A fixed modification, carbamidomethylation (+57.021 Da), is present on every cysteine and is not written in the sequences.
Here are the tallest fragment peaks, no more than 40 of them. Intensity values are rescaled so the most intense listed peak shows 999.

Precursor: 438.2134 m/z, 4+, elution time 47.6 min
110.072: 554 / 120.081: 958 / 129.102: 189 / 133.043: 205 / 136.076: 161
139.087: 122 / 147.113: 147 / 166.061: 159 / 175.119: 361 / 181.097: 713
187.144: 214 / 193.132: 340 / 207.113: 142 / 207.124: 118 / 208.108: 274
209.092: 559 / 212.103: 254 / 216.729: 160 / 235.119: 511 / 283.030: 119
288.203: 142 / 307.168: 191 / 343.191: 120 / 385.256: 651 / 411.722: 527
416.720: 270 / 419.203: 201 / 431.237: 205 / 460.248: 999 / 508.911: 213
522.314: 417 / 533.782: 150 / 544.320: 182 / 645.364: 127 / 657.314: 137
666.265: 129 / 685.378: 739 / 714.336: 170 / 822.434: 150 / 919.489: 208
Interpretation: QPPNCSFPHYHPLR (0.99)
Modifications: only the fixed ones | Monoisotopic mass: 1748.8205 Da | Error: +2.3 ppm | Backbone bonds with an ion: 11 of 13 | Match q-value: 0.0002 | Source protein: Large ribosomal subunit protein uL30m (A0A0F7SJX9) | Location: 82-95 | Taxon: Phaffia rhodozyma | Observed mass: 1748.824 Da | Order not fixed by the main ion series: Q1-P2, C5-S6
Marked peaks: y7^2 460.25 | immonium F 120.08 | y5 685.38 | y3 385.26 | b2-NH3 209.09 | immonium H 110.07 | y6^2 411.72 | internal PH 235.12 | y4 522.31 | y1 175.12 | y3^2 193.13 | b2-H2O 208.11 | internal PN 212.10 | y12^3 508.91 | y7 919.49 | immonium C(cam) 133.04 | b4-H2O 419.20 | y7^3 307.17 | y11^2 714.34 | immonium Y 136.08 | y8^2 533.78 | y6 822.43 | y2 288.20 | y10^2 657.31 | b6-H2O 666.27 | y5^2 343.19 | internal PH-CO 207.12

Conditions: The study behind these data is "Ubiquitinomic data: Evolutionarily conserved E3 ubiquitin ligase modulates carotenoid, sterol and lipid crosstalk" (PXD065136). The specimen is from Phaffia rhodozyma. Proteins were subjected to digestion with trypsin. Instrument: Q Exactive HF-X; fragmentation: HCD.